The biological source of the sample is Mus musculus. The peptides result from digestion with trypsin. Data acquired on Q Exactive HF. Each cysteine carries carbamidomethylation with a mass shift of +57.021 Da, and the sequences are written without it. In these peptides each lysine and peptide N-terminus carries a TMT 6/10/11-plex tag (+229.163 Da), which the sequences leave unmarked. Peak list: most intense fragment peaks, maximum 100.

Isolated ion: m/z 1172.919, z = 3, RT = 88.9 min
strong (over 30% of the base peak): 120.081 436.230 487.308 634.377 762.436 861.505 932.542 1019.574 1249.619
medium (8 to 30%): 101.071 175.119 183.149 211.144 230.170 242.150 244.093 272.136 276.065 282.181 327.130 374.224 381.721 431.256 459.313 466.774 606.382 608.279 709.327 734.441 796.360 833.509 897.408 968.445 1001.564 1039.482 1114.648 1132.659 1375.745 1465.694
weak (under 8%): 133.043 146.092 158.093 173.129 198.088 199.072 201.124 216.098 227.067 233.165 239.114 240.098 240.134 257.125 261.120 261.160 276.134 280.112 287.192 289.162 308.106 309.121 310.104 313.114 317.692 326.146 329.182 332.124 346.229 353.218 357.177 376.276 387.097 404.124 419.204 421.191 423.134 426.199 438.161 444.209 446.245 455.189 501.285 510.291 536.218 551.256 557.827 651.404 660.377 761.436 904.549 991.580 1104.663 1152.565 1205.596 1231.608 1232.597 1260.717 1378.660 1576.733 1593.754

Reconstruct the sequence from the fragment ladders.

Precursor m/z 1172.919, charge 3+, neutral mass 3515.735 Da.

y ladder, starting at 19.018 for water plus a proton, read from the C-terminus:
y1 175.119: +156.101 = R
y2 289.162: +114.043 = N
y3 436.230: +147.068 = F
y4 551.256: +115.026 = D
y5 608.279: +57.023 = G
y6 709.327: +101.048 = T
y7 796.360: +87.033 = S
y8 897.408: +101.048 = T
y9 968.445: +71.037 = A
y10 1039.482: +71.037 = A
y11 1152.565: +113.083 = L/I
y12 1249.619: +97.054 = P
y13 1378.660: +129.041 = E
y14 1465.694: +87.034 = S
y15 1593.754: +128.060 = Q
From the final y ion to the full peptide (MH+): 1922.99 = residues not identified by this step

b-ion ladder, read starting at the N-terminus, from a single proton (1.007):
b1 287.192: +286.185 = G with the terminal +229.16
b2 374.224: +87.032 = S
b3 487.308: +113.084 = L/I
b4 634.377: +147.069 = F
b5 762.436: +128.059 = Q
b6 861.505: +99.069 = V
b7 932.542: +71.037 = A
b8 1019.574: +87.032 = S
b9 1132.659: +113.085 = L/I
b10 1260.717: +128.058 = Q
b11 1375.745: +115.028 = D

Across the two ladders, b 1375.745 to the complement of y 1593.754: 548.25 = residues not identified by this step

Reading, N- to C-terminus: GSLFQVASLQD<548.25>QSEPLAATSTGDFNR (unresolved stretches are given as masses). Mass does not tell L from I, so L stands for either.

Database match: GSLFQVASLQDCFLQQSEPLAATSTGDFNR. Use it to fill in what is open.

- C[Carbamidomethyl]FLQ: calculated 548.242, observed 548.25
The whole peptide comes to 3515.719 Da, against 3515.735 measured.

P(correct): 0.99
Assignments: b5 at 762.436, b6 at 861.505, y12 at 1249.619, b7 at 932.542, y3 at 436.230, b4 at 634.377, b8 at 1019.574, b3 at 487.308, F immonium at 120.081, y9 at 968.445, b8-H2O at 1001.564, y8 at 897.408, y10 at 1039.482, y7 at 796.360, y1 at 175.119, internal-PL-CO at 183.149, a5 at 734.441, internal-PL at 211.144, whole tag at 230.170, internal-LQ at 242.150, internal-PLA at 282.181, b9-H2O at 1114.648, b2 at 374.224, y5 at 608.279, a6 at 833.509, Q immonium at 101.071, y14 at 1465.694, b9 at 1132.659, internal-QD at 244.093, y6 at 709.327, a3 at 459.313, a4 at 606.382, b11 at 1375.745, internal-DC at 276.065, y2-NH3 at 272.136, internal-CF-CO at 280.112, internal-DCF at 423.134, y2 at 289.162, internal-QQ at 257.125, internal-CF at 308.106, internal-QDC at 404.124, b10 at 1260.717, y13 at 1378.660, y3-NH3 at 419.204, internal-PLAA at 353.218, y12-NH3 at 1232.597, internal-LQD at 357.177, internal-SL at 201.124, internal-LF-CO at 233.165, internal-SL-CO at 173.129, y12-H2O at 1231.608, a8 at 991.580, y1-NH3 at 158.093, y4 at 551.256, C(cam) immonium at 133.043, y15-NH3 at 1576.733, internal-SLQD at 444.209, internal-QS-H2O at 198.088, y11 at 1152.565, internal-CFL at 421.191, internal-QS at 216.098, a9 at 1104.663, b1 at 287.192, a2 at 346.229, internal-DCFL at 536.218, internal-SLQ at 329.182, a7 at 904.549, y15 at 1593.754, y4++ at 276.134, internal-LF at 261.160